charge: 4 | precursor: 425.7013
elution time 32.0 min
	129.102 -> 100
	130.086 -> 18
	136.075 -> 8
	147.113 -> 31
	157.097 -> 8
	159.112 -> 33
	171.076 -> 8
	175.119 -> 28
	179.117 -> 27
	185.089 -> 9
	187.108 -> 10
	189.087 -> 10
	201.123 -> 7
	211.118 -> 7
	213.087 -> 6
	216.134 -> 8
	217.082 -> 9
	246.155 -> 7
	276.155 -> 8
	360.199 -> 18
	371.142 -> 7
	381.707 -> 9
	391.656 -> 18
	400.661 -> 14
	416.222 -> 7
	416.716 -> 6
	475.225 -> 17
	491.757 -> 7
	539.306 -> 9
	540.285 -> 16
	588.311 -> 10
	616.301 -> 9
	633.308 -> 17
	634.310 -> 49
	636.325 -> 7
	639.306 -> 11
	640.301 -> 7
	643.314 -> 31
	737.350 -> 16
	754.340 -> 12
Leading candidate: TSTDTDPDEAKLNHR
P(correct): 0.90
Next best: nothing close
PTMs: none; Theoretical neutral mass: 1698.7809 Da; Precursor mass error: -2.8 ppm; Matched intensity: 14%; Bonds covered: 5 of 14; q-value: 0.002; Protein match: Protein kinase C-like 1 (PKC1, P24583); Organism: Saccharomyces cerevisiae
Peaks accounted for: b2-H2O 171.076, y1 175.119, b2 189.087, y8++ 491.757, y4 539.306, y9++ 540.285, b14-H2O++ 754.340

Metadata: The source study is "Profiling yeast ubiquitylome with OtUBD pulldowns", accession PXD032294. In terms of species, the sample is from Saccharomyces cerevisiae. Cleaved with trypsin. The instrument used was Q Exactive.